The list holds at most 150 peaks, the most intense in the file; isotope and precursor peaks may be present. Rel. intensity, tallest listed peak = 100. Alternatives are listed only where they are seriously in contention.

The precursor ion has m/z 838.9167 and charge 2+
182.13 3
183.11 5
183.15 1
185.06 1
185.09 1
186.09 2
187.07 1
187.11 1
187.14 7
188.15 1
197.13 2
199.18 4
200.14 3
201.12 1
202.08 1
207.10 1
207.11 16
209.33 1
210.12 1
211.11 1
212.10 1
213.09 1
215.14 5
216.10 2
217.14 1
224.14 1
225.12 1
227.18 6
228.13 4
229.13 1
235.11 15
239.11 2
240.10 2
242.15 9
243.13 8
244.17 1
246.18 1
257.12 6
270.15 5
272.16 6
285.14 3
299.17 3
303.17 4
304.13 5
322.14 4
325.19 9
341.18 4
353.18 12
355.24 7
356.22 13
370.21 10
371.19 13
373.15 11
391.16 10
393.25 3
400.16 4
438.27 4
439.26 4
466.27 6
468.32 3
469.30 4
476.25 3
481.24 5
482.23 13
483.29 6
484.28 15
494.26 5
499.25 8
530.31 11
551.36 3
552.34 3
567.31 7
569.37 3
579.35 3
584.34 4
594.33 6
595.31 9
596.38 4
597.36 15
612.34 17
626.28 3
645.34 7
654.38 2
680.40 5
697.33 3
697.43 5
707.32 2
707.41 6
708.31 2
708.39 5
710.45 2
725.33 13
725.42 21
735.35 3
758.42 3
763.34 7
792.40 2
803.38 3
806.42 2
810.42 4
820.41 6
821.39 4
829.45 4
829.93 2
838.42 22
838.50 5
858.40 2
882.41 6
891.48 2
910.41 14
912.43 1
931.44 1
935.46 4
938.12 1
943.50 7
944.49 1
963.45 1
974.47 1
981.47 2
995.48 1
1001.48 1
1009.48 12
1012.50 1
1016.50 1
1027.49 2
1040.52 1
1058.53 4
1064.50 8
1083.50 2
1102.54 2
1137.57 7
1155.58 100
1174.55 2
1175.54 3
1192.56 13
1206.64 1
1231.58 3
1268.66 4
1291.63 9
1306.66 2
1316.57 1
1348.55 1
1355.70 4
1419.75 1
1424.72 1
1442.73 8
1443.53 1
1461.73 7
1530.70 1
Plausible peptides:
1) AYSSLPDNAIDHFVK - 99%
Modified residues: none
Calculated mass: 1675.8206 Da
Precursor error: -1.0 ppm
Backbone bonds with an ion: 12 of 14
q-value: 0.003
Specificity: one end was not made by the enzyme
Annotation: 246.18 is y2, 393.25 is y3, 530.31 is y4, 645.34 is y5, 758.42 is y6, 829.45 is y7, 943.50 is y8, 1058.53 is y9, 1155.58 is y10, 1268.66 is y11, 1355.70 is y12, 1442.73 is y13, 235.11 is b2, 322.14 is b3, 1040.52 is y9-18, 1137.57 is y10-18, 1424.72 is y13-18, 304.13 is b3-18, 391.16 is b4-18, 707.32 is b13-18^2, 207.11 is a2, 299.17 is int. NAI, 400.16 is int. DHF, 626.28 is int. PDNAID

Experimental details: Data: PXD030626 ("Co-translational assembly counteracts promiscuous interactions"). The sample comes from Saccharomyces cerevisiae. Sample details: material: affinity pull-down eluate. Protein cleavage by trypsin. Analysis was carried out on Orbitrap Fusion Lumos. Processing: isotope clusters collapsed and converted to charge 1; other peaks left as measured.